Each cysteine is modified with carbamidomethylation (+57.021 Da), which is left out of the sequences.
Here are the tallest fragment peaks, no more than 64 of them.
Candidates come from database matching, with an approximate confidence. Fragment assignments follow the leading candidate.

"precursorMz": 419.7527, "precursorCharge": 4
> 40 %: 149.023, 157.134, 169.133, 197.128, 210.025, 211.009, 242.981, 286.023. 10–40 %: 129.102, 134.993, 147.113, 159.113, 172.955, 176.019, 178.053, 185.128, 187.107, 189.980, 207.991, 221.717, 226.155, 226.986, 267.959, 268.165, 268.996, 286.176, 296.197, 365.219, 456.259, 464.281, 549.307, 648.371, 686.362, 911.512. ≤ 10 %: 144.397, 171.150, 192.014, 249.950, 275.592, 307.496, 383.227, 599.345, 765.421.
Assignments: 157.134 a(2)+; 129.102 y(1)-H2O+; 911.512 y(8)+; 456.259 y(8)++; 686.362 y(6)+; 185.128 b(2)+; 147.113 y(1)+; 648.371 y(12)++; 549.307 y(5)+
Proposed peptide: ALPVVSVVPKHVATMK
Chance of being right: 0.90
Molecular formula: C77H134N20O19S
Calculated monoisotopic mass: 1674.9855 Da
Error: -2.3 ppm
Matched intensity: 21%
Bond coverage: 6 of 15
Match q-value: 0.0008

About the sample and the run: The study covers Leishmania tarentolae and Trypanosoma cruzi cruzi. Protein digestion was performed with trypsin. The data come from Q Exactive.